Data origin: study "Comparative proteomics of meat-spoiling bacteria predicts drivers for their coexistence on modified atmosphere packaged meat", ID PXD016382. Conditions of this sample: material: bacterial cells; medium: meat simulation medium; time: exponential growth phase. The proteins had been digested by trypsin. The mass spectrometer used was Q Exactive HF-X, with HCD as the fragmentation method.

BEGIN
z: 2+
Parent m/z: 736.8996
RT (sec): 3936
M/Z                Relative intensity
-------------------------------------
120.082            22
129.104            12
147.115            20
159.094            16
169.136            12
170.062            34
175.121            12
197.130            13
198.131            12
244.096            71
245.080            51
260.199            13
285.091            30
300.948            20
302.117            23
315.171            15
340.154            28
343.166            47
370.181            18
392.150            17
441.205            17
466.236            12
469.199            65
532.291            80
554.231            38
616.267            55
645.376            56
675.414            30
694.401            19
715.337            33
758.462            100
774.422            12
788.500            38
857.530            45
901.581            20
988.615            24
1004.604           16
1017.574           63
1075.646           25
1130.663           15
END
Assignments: y1 +R = 175.121, y5 = 532.291, y6 +I = 645.376, y7 +L = 758.462, y8 +V = 857.530, y9 +F = 1004.604, b3 +[-17.0265]-QLD = 340.154, b4 +E = 469.199, b5 +F = 616.267, b6 +V = 715.337, a2 = 197.130, a4 = 441.205, int(DE) = 245.080, int(DEF) = 392.150, imm F = 120.082
Proposed sequence: [-17.0265]-QLDEFVLISQAAR
Conf.: confident, 99%
Next best: none close
Modified residues: cyclisation to pyroglutamate on the N-terminus
Precursor mass error: +11.9 ppm
Matched intensity: 49%
Neutral mass: 1471.785 Da
Residues the ladder does not order: Q1-D3, S9-A12